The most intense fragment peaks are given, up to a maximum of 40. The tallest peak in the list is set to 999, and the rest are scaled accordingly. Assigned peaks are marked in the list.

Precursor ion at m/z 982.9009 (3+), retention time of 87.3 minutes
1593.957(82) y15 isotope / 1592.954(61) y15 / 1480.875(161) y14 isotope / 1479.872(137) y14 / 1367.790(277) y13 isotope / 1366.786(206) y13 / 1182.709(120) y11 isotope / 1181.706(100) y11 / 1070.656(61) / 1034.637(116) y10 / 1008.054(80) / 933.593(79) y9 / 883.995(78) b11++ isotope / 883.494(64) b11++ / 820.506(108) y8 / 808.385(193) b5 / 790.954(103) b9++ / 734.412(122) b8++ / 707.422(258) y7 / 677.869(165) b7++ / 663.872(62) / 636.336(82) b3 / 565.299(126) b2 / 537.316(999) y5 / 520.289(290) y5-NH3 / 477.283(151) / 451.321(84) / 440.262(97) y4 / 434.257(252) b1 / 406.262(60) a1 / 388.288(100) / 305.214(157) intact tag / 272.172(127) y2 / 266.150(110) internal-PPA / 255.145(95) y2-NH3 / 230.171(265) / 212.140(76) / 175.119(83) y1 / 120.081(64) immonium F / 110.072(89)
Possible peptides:
#1 [TMTpro]-EMAGDNK[TMTpro]LLGQFTLIGIPPAPR [0.99]
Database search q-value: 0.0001; Precursor neutral mass: 2945.681 Da; Order not shown by the fragments: G4-D5, N6-K7, G10-Q11, G16-I17, P19-A20

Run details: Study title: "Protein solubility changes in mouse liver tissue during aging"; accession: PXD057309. The sample was sourced from Mus musculus. Sample details: run type: fraction series; material: liver; fraction: 15. The protease used was trypsin. Tandem mass spectra were obtained on Orbitrap Exploris 480 by means of HCD fragmentation.